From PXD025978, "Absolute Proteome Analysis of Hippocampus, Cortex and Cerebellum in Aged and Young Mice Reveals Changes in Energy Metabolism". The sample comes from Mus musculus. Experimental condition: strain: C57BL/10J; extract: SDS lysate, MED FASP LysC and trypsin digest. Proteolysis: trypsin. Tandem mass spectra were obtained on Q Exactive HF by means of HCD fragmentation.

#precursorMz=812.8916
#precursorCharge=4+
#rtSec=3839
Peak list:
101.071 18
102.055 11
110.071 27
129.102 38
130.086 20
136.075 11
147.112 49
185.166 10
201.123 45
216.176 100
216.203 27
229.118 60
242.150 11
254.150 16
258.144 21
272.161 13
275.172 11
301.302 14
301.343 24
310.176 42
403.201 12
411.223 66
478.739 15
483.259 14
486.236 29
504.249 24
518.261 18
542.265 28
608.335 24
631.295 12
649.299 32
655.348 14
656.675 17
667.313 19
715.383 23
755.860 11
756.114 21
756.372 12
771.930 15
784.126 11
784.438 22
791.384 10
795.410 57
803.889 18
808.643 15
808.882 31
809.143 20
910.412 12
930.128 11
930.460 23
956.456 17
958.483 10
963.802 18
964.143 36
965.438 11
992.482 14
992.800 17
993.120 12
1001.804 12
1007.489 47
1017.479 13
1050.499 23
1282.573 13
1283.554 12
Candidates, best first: {"VEMTYQRMENPSCHLVDASPSRETVLQK": "strong, 90%"}
Mods: none
Chemical formula: C136H222N40O46S3
Calculated mass: 3247.5424 Da
Mass error: -1.6 ppm
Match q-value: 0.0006
Protein match: UMP-CMP kinase 2, mitochondrial (Cmpk2, Q3U5Q7)
Residues: 410-437
Species: Mus musculus
Residues the ladder does not order: Y5-N10, P11-H14, V16-D17, A18-L26
Fragment annotation: 147.112 -> y1 | 275.172 -> y2 | 608.335 -> y11(2+) | 715.383 -> y13(2+) | 771.930 -> y14(2+) | 930.128 -> y24(3+) | 963.802 -> y25(3+) | 1007.489 -> y26(3+) | 1050.499 -> y27(3+) | 229.118 -> b2 | 1282.573 -> b10 | 910.412 -> b15(2+) | 129.102 -> y1-H2O | 130.086 -> y1-NH3 | 258.144 -> y2-NH3 | 201.123 -> a2 | 808.643 -> precursor-NH3(4+) | 101.071 -> imm(Q) | 102.055 -> imm(E) | 110.071 -> imm(H) | 136.075 -> imm(Y) | 930.460 -> y24(3+) M+1 | 964.143 -> y25(3+) M+1